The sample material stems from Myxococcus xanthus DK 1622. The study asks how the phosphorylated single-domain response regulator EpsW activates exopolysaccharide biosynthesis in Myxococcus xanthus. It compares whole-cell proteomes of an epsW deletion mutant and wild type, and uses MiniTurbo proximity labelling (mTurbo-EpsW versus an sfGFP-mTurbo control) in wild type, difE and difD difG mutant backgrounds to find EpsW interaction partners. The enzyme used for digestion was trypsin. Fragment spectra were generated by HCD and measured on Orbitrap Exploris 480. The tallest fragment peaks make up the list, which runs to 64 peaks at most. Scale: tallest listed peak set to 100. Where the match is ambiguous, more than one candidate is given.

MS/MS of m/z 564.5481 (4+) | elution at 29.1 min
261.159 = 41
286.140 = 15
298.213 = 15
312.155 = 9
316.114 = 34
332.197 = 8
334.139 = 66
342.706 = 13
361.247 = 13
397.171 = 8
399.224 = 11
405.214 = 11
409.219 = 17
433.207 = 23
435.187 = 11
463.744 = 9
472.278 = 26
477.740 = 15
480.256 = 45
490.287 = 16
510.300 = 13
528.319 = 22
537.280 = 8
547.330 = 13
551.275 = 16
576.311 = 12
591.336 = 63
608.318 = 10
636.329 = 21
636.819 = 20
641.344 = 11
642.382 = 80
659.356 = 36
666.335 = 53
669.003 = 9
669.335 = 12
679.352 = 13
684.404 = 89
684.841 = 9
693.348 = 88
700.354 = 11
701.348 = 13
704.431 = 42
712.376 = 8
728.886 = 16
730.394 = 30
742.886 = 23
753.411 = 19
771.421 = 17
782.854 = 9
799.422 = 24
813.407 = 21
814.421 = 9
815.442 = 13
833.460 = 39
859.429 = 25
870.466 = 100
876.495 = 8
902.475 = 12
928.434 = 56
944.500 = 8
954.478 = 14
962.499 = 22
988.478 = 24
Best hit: LSEMKDIHFIGNVEGIDIPK
How sure: 0.90
Lower-ranked matches: none found
Modified residues: none | Theoretical neutral mass: 2254.1668 Da | Error: -1.5 ppm | Explained intensity: 26% | Backbone bonds with an ion: 8 of 19 | Observed mass: 2254.163 Da | Stretches of unproven order: L1-I7, I10-G11, G15-I16, D17-K20
What each peak is:
261.159 = 41 "?"
286.140 = 15 "internal VEG"
298.213 = 15 "?"
312.155 = 9 "b3-H2O"
316.114 = 34 "?"
332.197 = 8 "?"
334.139 = 66 "?"
342.706 = 13 "?"
361.247 = 13 "?"
397.171 = 8 "?"
399.224 = 11 "internal VEGI"
405.214 = 11 "?"
409.219 = 17 "?"
433.207 = 23 "?"
435.187 = 11 "?"
463.744 = 9 "?"
472.278 = 26 "y4"
477.740 = 15 "b8^2"
480.256 = 45 "y13^3"
490.287 = 16 "?"
510.300 = 13 "?"
528.319 = 22 "?"
537.280 = 8 "?"
547.330 = 13 "?"
551.275 = 16 "b9^2"
576.311 = 12 "?"
591.336 = 63 "?"
608.318 = 10 "?"
636.329 = 21 "b11^2"
636.819 = 20 "?"
641.344 = 11 "?"
642.382 = 80 "y6"
659.356 = 36 "?"
666.335 = 53 "?"
669.003 = 9 "?"
669.335 = 12 "?"
679.352 = 13 "?"
684.404 = 89 "?"
684.841 = 9 "b12-NH3^2"
693.348 = 88 "b12^2"
700.354 = 11 "?"
701.348 = 13 "?"
704.431 = 42 "?"
712.376 = 8 "?"
728.886 = 16 "?"
730.394 = 30 "?"
742.886 = 23 "b13^2"
753.411 = 19 "y7-H2O"
771.421 = 17 "y7"
782.854 = 9 "?"
799.422 = 24 "?"
813.407 = 21 "?"
814.421 = 9 "?"
815.442 = 13 "?"
833.460 = 39 "?"
859.429 = 25 "?"
870.466 = 100 "?"
876.495 = 8 "?"
902.475 = 12 "?"
928.434 = 56 "?"
944.500 = 8 "?"
954.478 = 14 "b8"
962.499 = 22 "?"
988.478 = 24 "?"
Further peaks fit a co-eluting peptide: KANLTMAEELTELTK (3+), giving y3 (361.25), y4 (490.29), b5 (528.32), y5 (591.34), b6 (659.36), b7 (730.39), y7 (833.46), b9 (988.48)